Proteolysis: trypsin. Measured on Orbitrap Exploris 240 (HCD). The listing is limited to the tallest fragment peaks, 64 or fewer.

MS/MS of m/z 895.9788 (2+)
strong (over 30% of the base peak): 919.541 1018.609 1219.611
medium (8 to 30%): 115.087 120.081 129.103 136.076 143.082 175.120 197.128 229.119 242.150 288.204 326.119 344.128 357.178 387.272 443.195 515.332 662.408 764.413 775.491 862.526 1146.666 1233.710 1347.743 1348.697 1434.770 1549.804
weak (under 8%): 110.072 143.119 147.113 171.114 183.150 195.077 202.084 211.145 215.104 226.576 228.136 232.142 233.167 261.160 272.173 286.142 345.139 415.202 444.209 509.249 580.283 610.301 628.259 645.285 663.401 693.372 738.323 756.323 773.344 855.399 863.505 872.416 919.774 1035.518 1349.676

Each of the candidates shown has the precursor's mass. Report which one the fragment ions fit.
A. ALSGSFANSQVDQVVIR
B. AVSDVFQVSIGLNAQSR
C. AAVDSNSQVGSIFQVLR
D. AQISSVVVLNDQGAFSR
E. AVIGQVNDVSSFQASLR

C - AAVDSNSQVGSIFQVLR. The counts of b and y ions that match are 3 for A, 2 for B, 21 for C, 1 for D and 3 for E.

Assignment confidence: near certain
Ion assignments: 175.120 is y1; 288.204 is y2; 387.272 is y3; 515.332 is y4; 662.408 is y5; 775.491 is y6; 862.526 is y7; 919.541 is y8; 1018.609 is y9; 1146.666 is y10; 1233.710 is y11; 1347.743 is y12; 1434.770 is y13; 1549.804 is y14; 143.082 is b2; 242.150 is b3; 357.178 is b4; 444.209 is b5; 645.285 is b7; 773.344 is b8; 872.416 is b9; 628.259 is b7-NH3; 756.323 is b8-NH3; 855.399 is b9-NH3; 115.087 is a2; 143.119 is int AV-CO; 171.114 is int AV; 202.084 is int SN; 215.104 is int VD; 228.136 is int QV; 233.167 is int IF-CO; 261.160 is int IF; 286.142 is int AVD; 120.081 is imm(F)